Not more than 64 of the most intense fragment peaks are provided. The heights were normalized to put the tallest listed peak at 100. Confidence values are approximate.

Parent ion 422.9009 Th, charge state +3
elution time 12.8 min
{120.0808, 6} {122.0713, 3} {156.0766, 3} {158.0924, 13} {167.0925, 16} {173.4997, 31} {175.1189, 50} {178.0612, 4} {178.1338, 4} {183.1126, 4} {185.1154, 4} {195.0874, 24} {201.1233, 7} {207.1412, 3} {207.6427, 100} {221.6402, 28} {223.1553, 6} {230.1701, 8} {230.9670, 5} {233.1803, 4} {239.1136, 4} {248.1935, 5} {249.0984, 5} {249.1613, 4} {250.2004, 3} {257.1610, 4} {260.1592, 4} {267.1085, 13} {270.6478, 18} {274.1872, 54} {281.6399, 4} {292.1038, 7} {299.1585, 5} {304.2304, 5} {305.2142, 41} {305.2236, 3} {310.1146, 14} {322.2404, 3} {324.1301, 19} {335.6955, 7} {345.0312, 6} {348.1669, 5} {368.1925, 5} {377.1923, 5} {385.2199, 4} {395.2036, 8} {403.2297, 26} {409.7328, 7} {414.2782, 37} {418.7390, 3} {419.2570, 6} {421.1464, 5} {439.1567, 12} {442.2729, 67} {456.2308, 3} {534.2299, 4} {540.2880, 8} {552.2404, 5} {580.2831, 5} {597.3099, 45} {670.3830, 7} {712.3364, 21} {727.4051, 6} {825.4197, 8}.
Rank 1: [TMTpro]-HLDGHEVR [99%]
Modified residues: a TMTpro tag on the N-terminus; Elemental formula: C48[13C]7H88N16[15N]2O16; Calculated mass: 1265.6801 Da; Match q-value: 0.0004; Organism: Rattus norvegicus; Precursor neutral mass: 1265.681 Da
Fragment annotation: 442.2729 = b1; 274.1872 = y2; 175.1189 = y1; 597.3099 = y5; 305.2142 = whole tag; 414.2782 = a1; 221.6402 = b1²⁺; 403.2297 = y3; 195.0874 = GH internal; 712.3364 = y6; 324.1301 = GHE internal; 270.6478 = y4²⁺; 167.0925 = GH-CO internal; 310.1146 = DGH internal; 158.0924 = y1-NH3; 267.1085 = HE internal; 439.1567 = DGHE internal; 540.2880 = y4; 825.4197 = y7; 335.6955 = b3²⁺; 670.3830 = b3; 727.4051 = b4; 299.1585 = y5²⁺; 580.2831 = y5-NH3; 249.0984 = HE-H2O internal; 239.1136 = HE-CO internal; 257.1610 = y2-NH3; 385.2199 = y3-H2O

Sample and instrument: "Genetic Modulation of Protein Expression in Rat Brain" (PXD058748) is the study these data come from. Sample from Rattus norvegicus. The sample: material: whole brain. Digested with trypsin. Fragment spectra were generated by HCD and measured on Orbitrap Fusion.